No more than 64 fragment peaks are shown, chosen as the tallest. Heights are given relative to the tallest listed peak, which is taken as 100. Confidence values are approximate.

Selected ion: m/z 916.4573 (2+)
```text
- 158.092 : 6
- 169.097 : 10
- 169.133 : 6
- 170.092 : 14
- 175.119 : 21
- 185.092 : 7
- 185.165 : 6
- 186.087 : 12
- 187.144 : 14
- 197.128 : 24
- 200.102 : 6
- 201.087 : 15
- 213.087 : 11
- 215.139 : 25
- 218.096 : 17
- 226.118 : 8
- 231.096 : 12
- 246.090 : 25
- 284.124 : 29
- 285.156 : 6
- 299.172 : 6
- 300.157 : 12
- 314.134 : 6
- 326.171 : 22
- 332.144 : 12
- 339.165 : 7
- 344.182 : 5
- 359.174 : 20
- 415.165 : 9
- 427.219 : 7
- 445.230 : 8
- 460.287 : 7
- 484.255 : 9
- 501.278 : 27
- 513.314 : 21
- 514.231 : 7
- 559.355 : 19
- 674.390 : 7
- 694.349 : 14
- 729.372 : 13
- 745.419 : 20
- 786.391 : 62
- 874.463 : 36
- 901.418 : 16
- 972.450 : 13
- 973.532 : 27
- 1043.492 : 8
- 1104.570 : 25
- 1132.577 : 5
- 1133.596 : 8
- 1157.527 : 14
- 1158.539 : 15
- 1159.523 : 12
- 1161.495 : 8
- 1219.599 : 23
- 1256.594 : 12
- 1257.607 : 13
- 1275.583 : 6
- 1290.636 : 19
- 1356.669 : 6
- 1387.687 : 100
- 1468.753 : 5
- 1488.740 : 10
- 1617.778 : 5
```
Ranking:
1. LTETPADMVEADVTALR, 99%
Modified residues: none
Bonds covered: 13 of 16
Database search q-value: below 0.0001
Neutral mass: 1830.900 Da
Order taken from the database: L1-T2, T14-L16
Fragment matches:
175.119	y1
460.287	y4
559.355	y5
674.390	y6
745.419	y7
874.463	y8
973.532	y9
1104.570	y10
1219.599	y11
1290.636	y12
1387.687	y13
694.349	y13(2+)
1488.740	y14
1617.778	y15
215.139	b2
344.182	b3
445.230	b4
1158.539	b11
158.092	y1-NH3
197.128	b2-H2O
326.171	b3-H2O
427.219	b4-H2O
187.144	a2
169.097	internal-PA
201.087	internal-EA
213.087	internal-TE-H2O
231.096	internal-TE
284.124	internal-PAD
300.157	internal-VEA
314.134	internal-TET-H2O
332.144	internal-TET
415.165	internal-PADM
514.231	internal-PADMV

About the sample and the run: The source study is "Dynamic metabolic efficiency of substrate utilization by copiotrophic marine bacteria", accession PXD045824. The study covers Alteromonas macleodii and Ruegeria pomeroyi DSS-3. Protease for the digest: trypsin. Instrument for these spectra: Orbitrap Fusion.